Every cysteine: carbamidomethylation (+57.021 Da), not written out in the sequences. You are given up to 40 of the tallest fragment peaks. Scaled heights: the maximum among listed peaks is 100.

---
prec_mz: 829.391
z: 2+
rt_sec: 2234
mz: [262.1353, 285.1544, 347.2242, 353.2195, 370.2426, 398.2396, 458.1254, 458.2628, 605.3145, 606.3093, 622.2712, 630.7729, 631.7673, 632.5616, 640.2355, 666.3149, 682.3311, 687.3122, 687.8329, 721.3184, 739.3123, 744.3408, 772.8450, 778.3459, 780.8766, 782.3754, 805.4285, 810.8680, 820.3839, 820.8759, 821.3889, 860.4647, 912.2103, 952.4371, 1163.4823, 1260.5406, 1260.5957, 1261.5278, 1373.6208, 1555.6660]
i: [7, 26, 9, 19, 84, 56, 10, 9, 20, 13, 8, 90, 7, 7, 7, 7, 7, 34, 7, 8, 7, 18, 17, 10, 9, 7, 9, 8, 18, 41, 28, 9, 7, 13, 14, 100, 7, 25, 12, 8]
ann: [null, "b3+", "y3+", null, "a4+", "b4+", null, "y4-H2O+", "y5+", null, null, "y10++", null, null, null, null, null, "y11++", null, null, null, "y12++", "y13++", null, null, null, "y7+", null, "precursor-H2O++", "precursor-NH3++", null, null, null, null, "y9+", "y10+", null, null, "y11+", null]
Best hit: LGNLPY(ph)DVTEESIK
Certainty: near certain, 99%
Formula: C70H113N16O28P; Calculated monoisotopic mass: 1656.7648 Da; Bonds covered: 8 of 13; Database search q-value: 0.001; Cleavage: one end was not made by the enzyme; Stretches of unproven order: Y6-D7, V8-T9, S12-K14

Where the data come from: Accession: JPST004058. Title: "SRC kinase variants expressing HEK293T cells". Organism(s): Homo sapiens. Experimental condition: strain: HEK293T; material: cell lysate; extract: TiO2 phosphopeptide enrichment. Protease used: trypsin.